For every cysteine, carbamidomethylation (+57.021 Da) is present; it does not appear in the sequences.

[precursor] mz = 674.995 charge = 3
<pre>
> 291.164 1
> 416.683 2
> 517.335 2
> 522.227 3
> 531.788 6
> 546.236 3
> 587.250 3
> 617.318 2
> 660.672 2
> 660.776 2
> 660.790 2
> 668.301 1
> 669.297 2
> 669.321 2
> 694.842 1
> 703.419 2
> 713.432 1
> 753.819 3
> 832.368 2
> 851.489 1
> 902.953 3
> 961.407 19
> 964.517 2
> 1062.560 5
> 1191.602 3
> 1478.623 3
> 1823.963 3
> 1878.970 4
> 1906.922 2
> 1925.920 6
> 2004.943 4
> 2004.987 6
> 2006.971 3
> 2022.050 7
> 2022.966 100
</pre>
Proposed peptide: PSAEHFYEPDFWIISGK 99%
Mods: none | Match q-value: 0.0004 | Precursor neutral mass: 2021.963 Da | Termini: one end was not made by the enzyme | Stretches of unproven order: S2-H5, P9-D10, S15-K17
Matched peaks: y3+ +SGK (291.164); y5+ +II (517.335); y6+ +W (703.419); y9+ +PDF (1062.560); y9++ (531.788); y10+ +E (1191.602); y16+ (1925.920); b5+ (522.227); b6+ +F (669.297); b7+ +Y (832.368); b7++ (416.683); b8+ +E (961.407); b10++ +PD (587.250); b11++ +F (660.776); b12++ +W (753.819); p-NH3+++ (669.321); p+ (2022.966); internal PDFW (546.236)

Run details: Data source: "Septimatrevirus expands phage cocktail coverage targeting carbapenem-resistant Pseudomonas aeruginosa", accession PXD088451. Protease for the digest: trypsin. Measured on timsTOF HT.